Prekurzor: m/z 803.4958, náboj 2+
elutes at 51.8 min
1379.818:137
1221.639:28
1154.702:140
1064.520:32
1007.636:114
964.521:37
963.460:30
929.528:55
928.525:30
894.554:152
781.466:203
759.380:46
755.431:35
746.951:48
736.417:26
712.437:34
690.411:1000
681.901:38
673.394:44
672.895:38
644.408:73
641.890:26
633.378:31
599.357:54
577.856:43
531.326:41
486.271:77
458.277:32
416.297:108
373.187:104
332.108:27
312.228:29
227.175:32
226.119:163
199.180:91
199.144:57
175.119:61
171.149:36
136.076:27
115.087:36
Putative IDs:
  LLPQFLLHLDKIR 99%
Molecular formula: C77H128N20O17 | Monoisotopic mass: 1604.9766 Da | Share of listed intensity explained: 82% | Bonds covered: 11 of 12 | Taxon: Homo sapiens | Order not fixed by the main ion series: K11-I12
Peak assignments:
ion	m/z
y1	175.12
a2	199.18
internal PQ	226.12
b2	227.18
internal PQF	373.19
y3	416.30
internal LPQF	486.27
y4	531.33
y9 2+	577.86
b5	599.36
y10-NH3 2+	633.38
y10 2+	641.89
y5	644.41
y11-NH3 2+	681.90
y11 2+	690.41
b6	712.44
internal PQFLLH	736.42
y12 2+	746.95
y6	781.47
y7	894.55
y8	1007.64
y9	1154.70
y11	1379.82

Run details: The sample is from Homo sapiens. Proteins were digested with trypsin. Method used for fragmentation: HCD.